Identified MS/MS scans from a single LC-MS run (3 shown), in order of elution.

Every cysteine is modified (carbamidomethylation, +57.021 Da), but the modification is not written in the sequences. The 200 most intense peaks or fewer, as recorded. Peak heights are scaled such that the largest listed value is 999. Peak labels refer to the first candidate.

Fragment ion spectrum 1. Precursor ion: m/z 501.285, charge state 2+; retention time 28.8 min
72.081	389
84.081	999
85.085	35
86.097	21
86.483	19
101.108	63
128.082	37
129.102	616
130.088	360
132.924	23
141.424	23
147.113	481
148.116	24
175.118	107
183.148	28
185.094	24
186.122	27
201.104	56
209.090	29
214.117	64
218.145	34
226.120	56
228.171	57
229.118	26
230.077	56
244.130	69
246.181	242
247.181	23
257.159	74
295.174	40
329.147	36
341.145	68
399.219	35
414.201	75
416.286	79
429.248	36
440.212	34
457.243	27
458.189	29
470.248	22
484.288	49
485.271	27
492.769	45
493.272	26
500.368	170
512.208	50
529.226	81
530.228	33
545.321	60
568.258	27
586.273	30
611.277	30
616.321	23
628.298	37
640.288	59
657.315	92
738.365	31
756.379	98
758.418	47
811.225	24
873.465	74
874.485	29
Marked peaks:
  147.113 y1
  246.181 y2
  416.286 y4
  545.321 y5
  873.465 y8
  244.130 b2
  457.243 b4
  586.273 b5
  657.315 b6
  756.379 b7
  129.102 y1-H2O
  130.088 y1-NH3
  228.171 y2-H2O
  226.120 b2-H2O
  341.145 b3-NH3
  440.212 b4-NH3
  640.288 b6-NH3
  738.365 b7-H2O
  101.108 a1
  429.248 a4
  492.769 precursor-NH3^2
  186.122 int NV-CO
  214.117 int NV
  229.118 int VE
  230.077 int DN
  329.147 int DNV
  414.201 int NVEA
  458.189 int DNVE
  72.081 Imm-V
  84.081 Imm-K-NH3
  85.085 Imm-K-NH3 13C
  148.116 y1 13C
  493.272 precursor-NH3^2 13C
Peptide: KDNVEAVVK (confidence 0.99)

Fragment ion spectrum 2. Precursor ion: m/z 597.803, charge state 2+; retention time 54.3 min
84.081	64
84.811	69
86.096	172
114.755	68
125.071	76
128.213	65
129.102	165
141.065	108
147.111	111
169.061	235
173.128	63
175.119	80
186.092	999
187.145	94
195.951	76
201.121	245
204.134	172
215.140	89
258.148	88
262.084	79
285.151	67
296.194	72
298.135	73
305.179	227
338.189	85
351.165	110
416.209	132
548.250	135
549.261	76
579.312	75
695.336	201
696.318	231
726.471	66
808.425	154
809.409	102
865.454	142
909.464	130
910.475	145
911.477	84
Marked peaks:
  147.111 y1
  204.134 y2
  305.179 y3
  695.336 y6
  808.425 y7
  909.464 y8
  129.102 y1-H2O
  416.209 y4-NH3
  169.061 b2-H2O
  258.148 a3
  84.081 Imm-K-NH3
  86.096 Imm-L/I
  910.475 y8 13C
  911.477 y8 13C2
Peptide: AN[Deamidated]VTLFDQTGK (confidence 0.95)

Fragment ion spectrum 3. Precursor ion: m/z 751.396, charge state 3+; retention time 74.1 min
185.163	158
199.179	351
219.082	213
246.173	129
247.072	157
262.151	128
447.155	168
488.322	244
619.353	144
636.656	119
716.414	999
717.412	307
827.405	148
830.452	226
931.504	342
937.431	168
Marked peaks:
  262.151 y2
  488.322 y4
  619.353 y5
  716.414 y6
  830.452 y7
  931.504 y8
  199.179 a2
  717.412 y6 13C
Peptide: LLTDILHGN[Deamidated]GAGASTNPMLISR (confidence 0.90)

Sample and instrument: Species: Streptococcus pneumoniae TIGR4. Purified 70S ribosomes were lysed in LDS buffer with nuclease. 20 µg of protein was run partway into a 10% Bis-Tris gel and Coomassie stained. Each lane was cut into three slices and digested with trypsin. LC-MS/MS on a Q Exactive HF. Sample details: strain: TIGR4; material: purified 70S ribosome; extract: in-gel trypsin digest, three gel slices. Protein digestion was performed with trypsin. The mass spectrometer was Q Exactive HF.